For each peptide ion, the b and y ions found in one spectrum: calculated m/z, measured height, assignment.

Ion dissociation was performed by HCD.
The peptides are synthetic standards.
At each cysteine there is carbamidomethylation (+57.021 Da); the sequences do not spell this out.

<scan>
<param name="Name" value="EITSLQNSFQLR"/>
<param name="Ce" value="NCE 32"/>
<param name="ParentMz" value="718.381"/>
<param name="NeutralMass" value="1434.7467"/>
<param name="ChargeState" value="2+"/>
<masses>175.119 243.134 288.203 344.182 416.262 431.214 446.735 503.277 544.298 546.793 563.330 597.317 650.362 672.356 764.405 892.464 1005.548 1092.580 1193.627</masses>
<heights>250 360 180 130 200 70 30 30 30 20 230 20 370 20 759 999 360 579 699</heights>
<annotation>"y1+" "b2+" "y2+" "b3+" "y3+" "b4+" "y7++" "y8++" "b5+" "y9++" "y4+" "y10++" "y5+" "b6+" "y6+" "y7+" "y8+" "y9+" "y10+"</annotation>
</scan>

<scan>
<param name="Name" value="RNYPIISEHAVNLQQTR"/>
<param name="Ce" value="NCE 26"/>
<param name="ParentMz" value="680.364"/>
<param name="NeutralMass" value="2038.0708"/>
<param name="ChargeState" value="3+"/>
<masses>533.791 555.788 591.307 640.841 697.862 759.411 858.479 929.516 973.510</masses>
<heights>400 799 999 599 200 599 599 599 599</heights>
<annotation>"y9++" "b9++" "b10++" "b11++" "b12++" "y6+" "y7+" "y8+" "b8+"</annotation>
</scan>

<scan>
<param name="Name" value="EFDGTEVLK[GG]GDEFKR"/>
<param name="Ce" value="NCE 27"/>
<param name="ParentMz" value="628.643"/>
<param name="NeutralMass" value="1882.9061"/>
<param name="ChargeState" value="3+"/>
<masses>175.119 277.118 290.166 303.214 347.680 376.190 392.145 450.282 497.259 553.801 579.325 603.336 667.857 694.352 718.381 746.891 751.373 804.405 855.404 877.939 993.511 1106.595 1205.664</masses>
<heights>60 70 20 20 20 140 10 50 400 509 80 450 609 60 300 679 350 999 10 70 90 60 20</heights>
<annotation>"y1+" "b2+" "y4++" "y2+" "y5++" "y6++" "b3+" "y3+" "y7++" "y8++" "y4+" "y9++" "y10++" "y5+" "y11++" "y12++" "y6+" "y13++" "b14++" "y14++" "y7+" "y8+" "y9+"</annotation>
</scan>

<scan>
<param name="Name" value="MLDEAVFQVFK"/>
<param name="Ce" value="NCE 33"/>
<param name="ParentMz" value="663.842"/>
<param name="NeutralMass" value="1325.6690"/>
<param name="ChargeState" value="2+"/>
<masses>147.113 245.132 294.181 360.159 393.250 489.201 521.308 560.238 659.307 668.377 767.445 838.482 967.525 1082.552 1195.636</masses>
<heights>200 649 470 549 370 80 290 80 40 769 480 500 310 999 180</heights>
<annotation>"y1+" "b2+" "y2+" "b3+" "y3+" "b4+" "y4+" "b5+" "b6+" "y5+" "y6+" "y7+" "y8+" "y9+" "y10+"</annotation>
</scan>

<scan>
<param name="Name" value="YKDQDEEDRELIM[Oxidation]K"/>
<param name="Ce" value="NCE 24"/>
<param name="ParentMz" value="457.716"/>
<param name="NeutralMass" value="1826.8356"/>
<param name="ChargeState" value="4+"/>
<masses>147.113 268.129 292.166 294.148 325.643 390.164 403.234 407.193 407.232 431.871 436.849 460.747 512.900 520.316 525.268 535.251 555.598 589.790 647.303 650.278 654.771 711.313 767.855 768.846 779.321</masses>
<heights>60 30 60 90 170 80 60 60 100 20 20 430 20 30 839 50 999 549 260 90 50 70 20 70 20</heights>
<annotation>"y1+" "b4++" "b2+" "y2+" "b5++" "b6++" "y6++" "b3+" "y3+" "y10+++" "b10+++" "y7++" "y12+++" "y4+" "y8++" "b4+" "y13+++" "y9++" "y10++" "b5+" "b10++" "b11++" "b12++" "y12++" "b6+"</annotation>
</scan>